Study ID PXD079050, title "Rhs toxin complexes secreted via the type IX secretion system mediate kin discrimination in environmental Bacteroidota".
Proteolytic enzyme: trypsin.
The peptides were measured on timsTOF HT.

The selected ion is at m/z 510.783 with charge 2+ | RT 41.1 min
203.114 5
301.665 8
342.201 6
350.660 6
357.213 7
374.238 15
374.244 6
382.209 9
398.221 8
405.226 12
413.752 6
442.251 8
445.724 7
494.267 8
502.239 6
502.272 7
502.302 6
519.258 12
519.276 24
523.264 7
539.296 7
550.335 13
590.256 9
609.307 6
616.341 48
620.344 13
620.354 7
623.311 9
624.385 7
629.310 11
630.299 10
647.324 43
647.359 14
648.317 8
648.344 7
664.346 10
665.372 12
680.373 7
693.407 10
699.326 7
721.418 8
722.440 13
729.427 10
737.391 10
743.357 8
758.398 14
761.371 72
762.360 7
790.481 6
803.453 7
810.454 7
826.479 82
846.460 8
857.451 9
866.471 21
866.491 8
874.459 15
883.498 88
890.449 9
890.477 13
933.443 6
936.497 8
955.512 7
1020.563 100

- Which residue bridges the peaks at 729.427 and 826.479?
  Delta = 97.052; match: proline (P) (residue mass 97.053).

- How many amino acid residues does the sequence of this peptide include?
  Residue count: 9.

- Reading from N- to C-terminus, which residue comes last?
  K, that is, lysine.

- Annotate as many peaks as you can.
  b4^2+ = 203.114, y3-NH3 = 357.213, y3 = 374.238, int(GPIN) = 382.209, b4 = 405.226, y8^2+ = 442.251, b5-NH3 = 502.239, prec-NH3^2+ = 502.272, y4 = 502.302, b5 = 519.276, y5 = 616.341, b6-H2O = 629.310, b6-NH3 = 630.299, b6 = 647.324, int(PINQNL) = 680.373, y6 = 729.427, b7-H2O = 743.357, b7 = 761.371, y7 = 826.479, a8 = 846.460, y8-NH3 = 866.471, b8 = 874.459, y8 = 883.498, prec = 1020.563

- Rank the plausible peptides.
  HGPINQNLK, probability 0.99

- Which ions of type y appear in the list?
  y3, y4, y5, y6, y7 and y8.